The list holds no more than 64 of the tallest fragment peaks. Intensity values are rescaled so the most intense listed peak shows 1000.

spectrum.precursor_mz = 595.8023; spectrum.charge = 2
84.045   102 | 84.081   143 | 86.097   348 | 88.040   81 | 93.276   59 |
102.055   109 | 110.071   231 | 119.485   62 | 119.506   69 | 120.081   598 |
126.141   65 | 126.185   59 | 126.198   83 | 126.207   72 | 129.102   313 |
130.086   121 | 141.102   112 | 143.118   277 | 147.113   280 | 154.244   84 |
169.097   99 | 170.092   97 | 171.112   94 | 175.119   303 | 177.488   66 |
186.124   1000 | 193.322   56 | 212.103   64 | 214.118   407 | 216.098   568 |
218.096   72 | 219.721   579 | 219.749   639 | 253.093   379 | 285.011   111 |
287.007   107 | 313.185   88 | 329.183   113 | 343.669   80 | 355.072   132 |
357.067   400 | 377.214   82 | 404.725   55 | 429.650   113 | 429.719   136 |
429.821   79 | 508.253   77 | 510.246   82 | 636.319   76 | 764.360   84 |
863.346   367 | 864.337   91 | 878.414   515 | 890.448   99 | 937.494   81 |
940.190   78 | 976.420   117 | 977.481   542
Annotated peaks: 175.12 -> y1 +R, 377.21 -> y3 +TT, 508.25 -> y4 +M, 636.32 -> y5 +Q, 878.41 -> y7 +NQ, 977.48 -> y8 +V, 214.12 -> b2 +NV, 313.19 -> b3 +V, 186.12 -> a2, 84.05 -> Q-17 immonium
Peptide: NVVNQQMTTR (almost certain, 99%)
Formula: C47H83N17O17S; Theoretical neutral mass: 1189.5874 Da; Mass error: +2.3 ppm; Intensity explained: 28%; Bond coverage: 6 of 9; Protein: Ryanodine receptor (RyR, Q24498); Protein's organism: Drosophila melanogaster; Observed mass: 1189.590 Da

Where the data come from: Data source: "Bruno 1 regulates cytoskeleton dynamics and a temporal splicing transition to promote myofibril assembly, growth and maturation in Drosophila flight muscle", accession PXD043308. Species of origin: Drosophila melanogaster. Dissected flight muscle (30 flies per sample) processed with iST kit (trypsin); peptides separated on 25 cm C18 nanoLC column, 100 min gradient; Q Exactive HF, data-dependent top-10 acquisition, label-free. The sample: material: flight muscle. Cleavage enzyme: trypsin. The peptide ions were fragmented by HCD; the mass spectrometer was Q Exactive HF.